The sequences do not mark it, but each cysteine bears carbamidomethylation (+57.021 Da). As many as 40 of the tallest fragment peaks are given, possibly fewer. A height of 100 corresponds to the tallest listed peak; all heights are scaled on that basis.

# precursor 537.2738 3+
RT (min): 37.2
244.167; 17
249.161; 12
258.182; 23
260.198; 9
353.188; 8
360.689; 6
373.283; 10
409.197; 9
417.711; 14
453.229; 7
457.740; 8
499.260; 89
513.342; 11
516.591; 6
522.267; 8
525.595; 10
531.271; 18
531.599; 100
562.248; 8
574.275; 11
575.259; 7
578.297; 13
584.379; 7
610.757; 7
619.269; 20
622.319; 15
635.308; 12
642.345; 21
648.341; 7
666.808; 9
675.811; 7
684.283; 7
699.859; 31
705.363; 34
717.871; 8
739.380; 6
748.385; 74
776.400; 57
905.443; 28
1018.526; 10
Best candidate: NPDKHLEAGCDLLK (99%)
PTMs: only the fixed ones
Formula: C68H112N20O23S
Intensity explained: 75%
Cleavages seen: 11 of 13
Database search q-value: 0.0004
Source protein: Beta sliding clamp (dnaN, P0A990)
Species: Escherichia coli
Order not fixed by the main ion series: C10-D11, L13-K14
Assigned peaks: 260.20 y(2); 353.19 b(6)(2+); 373.28 y(3); 409.20 b(7)-17(2+); 417.71 b(7)(2+); 453.23 b(8)(2+); 499.26 y(13)(3+); 531.27 prec-18(3+); 531.60 prec-17(3+); 574.28 b(5)-18; 575.26 b(5)-17; 578.30 y(10)(2+); 610.76 b(11)-17(2+); 619.27 b(11)(2+); 642.35 y(11)(2+); 648.34 y(5); 666.81 b(12)-18(2+); 675.81 b(12)(2+); 699.86 y(12)(2+); 739.38 y(13)-18(2+); 748.39 y(13)(2+); 776.40 y(7); 905.44 b(8); 1018.53 y(9)

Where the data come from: Sample organism: Escherichia coli. Experimental condition: fraction: peptide SEC fraction 11. The peptides come from proteins digested with trypsin. Precursors were fragmented using HCD; instrument: Orbitrap Fusion Lumos.